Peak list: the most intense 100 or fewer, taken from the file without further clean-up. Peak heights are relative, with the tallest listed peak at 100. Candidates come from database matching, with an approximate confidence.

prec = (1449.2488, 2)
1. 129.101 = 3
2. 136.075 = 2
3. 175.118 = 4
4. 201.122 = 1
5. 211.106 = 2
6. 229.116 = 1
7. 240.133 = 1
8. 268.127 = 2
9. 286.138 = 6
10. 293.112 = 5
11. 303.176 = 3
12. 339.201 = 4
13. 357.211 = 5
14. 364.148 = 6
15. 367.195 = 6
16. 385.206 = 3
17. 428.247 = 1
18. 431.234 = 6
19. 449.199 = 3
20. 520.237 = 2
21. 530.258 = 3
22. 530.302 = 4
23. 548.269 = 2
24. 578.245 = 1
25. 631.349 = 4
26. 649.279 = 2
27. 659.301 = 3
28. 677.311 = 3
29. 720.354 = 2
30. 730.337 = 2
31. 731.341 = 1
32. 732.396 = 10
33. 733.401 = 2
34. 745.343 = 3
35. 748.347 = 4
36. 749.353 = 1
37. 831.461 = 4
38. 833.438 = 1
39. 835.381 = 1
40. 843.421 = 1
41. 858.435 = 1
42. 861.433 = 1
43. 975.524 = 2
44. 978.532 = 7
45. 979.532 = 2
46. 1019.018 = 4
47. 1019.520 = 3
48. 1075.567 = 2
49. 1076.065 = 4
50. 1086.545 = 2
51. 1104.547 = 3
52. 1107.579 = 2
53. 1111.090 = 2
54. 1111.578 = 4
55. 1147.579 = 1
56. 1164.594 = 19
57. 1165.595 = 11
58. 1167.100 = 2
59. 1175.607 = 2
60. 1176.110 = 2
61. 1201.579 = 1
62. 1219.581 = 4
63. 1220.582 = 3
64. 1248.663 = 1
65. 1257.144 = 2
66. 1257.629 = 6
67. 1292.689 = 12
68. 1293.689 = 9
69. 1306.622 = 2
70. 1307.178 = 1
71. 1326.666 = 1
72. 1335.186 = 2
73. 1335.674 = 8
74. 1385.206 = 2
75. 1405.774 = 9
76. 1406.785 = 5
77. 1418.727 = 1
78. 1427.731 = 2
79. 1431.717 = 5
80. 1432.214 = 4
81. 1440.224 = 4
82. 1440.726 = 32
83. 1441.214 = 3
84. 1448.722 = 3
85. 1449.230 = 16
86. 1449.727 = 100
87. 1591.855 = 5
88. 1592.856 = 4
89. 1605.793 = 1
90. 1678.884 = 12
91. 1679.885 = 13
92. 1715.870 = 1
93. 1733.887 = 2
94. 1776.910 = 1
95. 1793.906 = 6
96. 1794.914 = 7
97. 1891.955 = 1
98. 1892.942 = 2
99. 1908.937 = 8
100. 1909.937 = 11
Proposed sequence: EVGVYEALKDDSWLKGEFVTTVQQR (0.99)
Modifications: none | Theoretical neutral mass: 2896.4607 Da | Matched intensity: 67% | Backbone bonds with an ion: 23 of 24 | Measured neutral mass: 2896.483 Da | Order not fixed by the main ion series: E1-V2
Explained peaks:
imm. Y: 136.075
y1+: 175.118
a2+: 201.122
b2-H2O+: 211.106
b2+: 229.116
b3-H2O+: 268.127
b3+: 286.138
internal YE: 293.112
y2+: 303.176
a4+: 357.211
internal YEA: 364.148
b4-H2O+: 367.195
b4+: 385.206
internal ALKD: 428.247
y3+: 431.234
internal GVYE: 449.199
b5-H2O+: 530.258
y4+: 530.302
b5+: 548.269
y5+: 631.349
b6-H2O+: 659.301
b6+: 677.311
a7+: 720.354
b7-H2O+: 730.337
b7-H2O+ isotope: 731.341
y6+: 732.396
y6+ isotope: 733.401
b7+: 748.347
b7+ isotope: 749.353
y7+: 831.461
a8+: 833.438
b8-H2O+: 843.421
b15-H2O++: 858.435
b8+: 861.433
y8+: 978.532
y8+ isotope: 979.532
y17++: 1019.018
y17++ isotope: 1019.520
y18++: 1075.567
y18++ isotope: 1076.065
b10-H2O+: 1086.545
b10+: 1104.547
y9+: 1107.579
y19++: 1111.090
y10-NH3+: 1147.579
y10+: 1164.594
y10+ isotope: 1165.595
y20++: 1175.607
y20++ isotope: 1176.110
b11-H2O+: 1201.579
b11+: 1219.581
b11+ isotope: 1220.582
y21++: 1257.144
y11+: 1292.689
y11+ isotope: 1293.689
b12+: 1306.622
y23-NH3++: 1326.666
y23++: 1335.186
y12+: 1405.774
y12+ isotope: 1406.785
precursor-H2O++: 1440.224
precursor-NH3++: 1440.726
precursor++: 1449.230
y13+: 1591.855
y13+ isotope: 1592.856
y14+: 1678.884
y14+ isotope: 1679.885
b15-H2O+: 1715.870
y15+: 1793.906
y15+ isotope: 1794.914
y16+: 1908.937
y16+ isotope: 1909.937

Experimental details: Species: Homo sapiens. Conditions of this sample: clinical group: histologically normal; time: fetal; material: heart; extract: basic reversed-phase peptide fractionation; method: basic reversed-phase fractionation, LTQ Orbitrap Elite; fraction: 29. The protease used was trypsin. Acquired with HCD fragmentation.